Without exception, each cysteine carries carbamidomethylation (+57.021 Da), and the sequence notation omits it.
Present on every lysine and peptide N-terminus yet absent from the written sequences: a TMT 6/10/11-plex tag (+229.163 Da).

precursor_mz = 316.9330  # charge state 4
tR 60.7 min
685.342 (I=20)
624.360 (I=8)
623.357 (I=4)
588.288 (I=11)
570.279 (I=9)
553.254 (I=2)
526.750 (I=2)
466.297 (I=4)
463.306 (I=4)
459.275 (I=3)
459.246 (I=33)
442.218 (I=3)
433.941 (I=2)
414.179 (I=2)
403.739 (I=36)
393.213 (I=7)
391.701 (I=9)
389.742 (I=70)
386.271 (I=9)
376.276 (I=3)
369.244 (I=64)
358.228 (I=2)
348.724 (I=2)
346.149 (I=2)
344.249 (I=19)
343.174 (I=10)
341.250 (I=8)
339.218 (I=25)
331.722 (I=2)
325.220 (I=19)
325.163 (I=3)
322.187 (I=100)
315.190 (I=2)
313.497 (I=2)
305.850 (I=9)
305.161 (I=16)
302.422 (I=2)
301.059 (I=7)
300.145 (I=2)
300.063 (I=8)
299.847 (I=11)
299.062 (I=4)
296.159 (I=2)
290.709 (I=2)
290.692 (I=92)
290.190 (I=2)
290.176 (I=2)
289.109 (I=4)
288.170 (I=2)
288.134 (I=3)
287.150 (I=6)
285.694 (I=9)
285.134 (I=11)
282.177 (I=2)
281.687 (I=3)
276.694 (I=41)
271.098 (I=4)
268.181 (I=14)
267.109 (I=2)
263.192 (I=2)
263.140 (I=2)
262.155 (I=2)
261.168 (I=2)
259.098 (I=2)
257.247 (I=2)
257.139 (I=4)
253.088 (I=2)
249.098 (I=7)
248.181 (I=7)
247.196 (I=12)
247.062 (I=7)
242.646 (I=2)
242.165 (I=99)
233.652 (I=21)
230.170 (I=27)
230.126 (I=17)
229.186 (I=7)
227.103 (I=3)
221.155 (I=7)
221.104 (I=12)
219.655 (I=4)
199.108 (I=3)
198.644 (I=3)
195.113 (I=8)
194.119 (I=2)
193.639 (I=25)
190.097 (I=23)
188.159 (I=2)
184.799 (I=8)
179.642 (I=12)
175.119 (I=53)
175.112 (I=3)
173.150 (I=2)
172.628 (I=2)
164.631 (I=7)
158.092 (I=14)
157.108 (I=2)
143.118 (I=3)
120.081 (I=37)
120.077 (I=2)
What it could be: {"RPPPEHFR": 0.99}
Modifications: only the fixed ones | Theoretical neutral mass: 1263.7039 Da | Error: -0.8 ppm | Intensity explained: 59% | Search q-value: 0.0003 | Protein match: RNA-binding protein 12B (RBM12B, Q8IXT5) | Organism: Homo sapiens | Neutral mass: 1263.703 Da | Order taken from the database: none
Fragment assignments: 175.119 -> y1, 322.187 -> y2, 459.246 -> y3, 230.126 -> y3++, 588.288 -> y4, 685.342 -> y5, 343.174 -> y5++, 391.701 -> y6++, 386.271 -> b1, 193.639 -> b1++, 242.165 -> b2++, 290.692 -> b3++, 339.218 -> b4++, 403.739 -> b5++, 157.108 -> y1-H2O, 158.092 -> y1-NH3, 305.161 -> y2-NH3, 442.218 -> y3-NH3, 570.279 -> y4-H2O, 466.297 -> b2-NH3, 233.652 -> b2-NH3++, 281.687 -> b3-H2O++, 282.177 -> b3-NH3++, 195.113 -> internal PP, 199.108 -> internal PE-CO, 227.103 -> internal PE, 249.098 -> internal EH-H2O, 257.139 -> internal HF-CO, 267.109 -> internal EH, 285.134 -> internal HF, 414.179 -> internal EHF, 120.081 -> F immonium, 230.170 -> cleaved tag

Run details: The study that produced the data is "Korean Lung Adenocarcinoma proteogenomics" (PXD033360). Material from Homo sapiens was analysed. Conditions of this sample: material: lung tissue; clinical group: never-smoker lung adenocarcinoma without EGFR or ALK alteration; extract: tryptic peptides, high-pH reversed-phase fraction, global proteome; fraction: 5. The protease here was trypsin. For these measurements the instrument was Q Exactive and fragmentation was done by HCD.